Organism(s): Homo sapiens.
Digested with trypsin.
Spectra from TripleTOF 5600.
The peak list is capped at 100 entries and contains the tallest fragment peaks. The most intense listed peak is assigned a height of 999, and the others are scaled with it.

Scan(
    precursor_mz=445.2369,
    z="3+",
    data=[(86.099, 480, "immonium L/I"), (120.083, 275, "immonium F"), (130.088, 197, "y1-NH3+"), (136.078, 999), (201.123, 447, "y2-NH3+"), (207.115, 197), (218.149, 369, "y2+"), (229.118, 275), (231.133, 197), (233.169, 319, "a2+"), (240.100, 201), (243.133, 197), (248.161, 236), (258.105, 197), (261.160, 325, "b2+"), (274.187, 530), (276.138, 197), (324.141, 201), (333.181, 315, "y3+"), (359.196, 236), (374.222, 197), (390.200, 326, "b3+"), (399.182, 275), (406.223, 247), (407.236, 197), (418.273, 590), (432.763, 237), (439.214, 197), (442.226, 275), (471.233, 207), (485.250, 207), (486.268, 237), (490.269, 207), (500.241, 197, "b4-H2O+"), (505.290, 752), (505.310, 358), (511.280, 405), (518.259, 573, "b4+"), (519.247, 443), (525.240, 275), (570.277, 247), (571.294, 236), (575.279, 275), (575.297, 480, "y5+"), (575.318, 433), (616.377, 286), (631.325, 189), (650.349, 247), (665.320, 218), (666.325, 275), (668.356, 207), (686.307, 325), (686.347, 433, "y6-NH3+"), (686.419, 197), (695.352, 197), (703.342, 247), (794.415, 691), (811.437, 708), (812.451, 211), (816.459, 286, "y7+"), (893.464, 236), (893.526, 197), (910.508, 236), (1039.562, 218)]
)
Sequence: FLEQLQELDAK (0.98)
PTMs: none
Elemental formula: C60H96N14O20
Theoretical neutral mass: 1332.6925 Da
Matched intensity: 25%
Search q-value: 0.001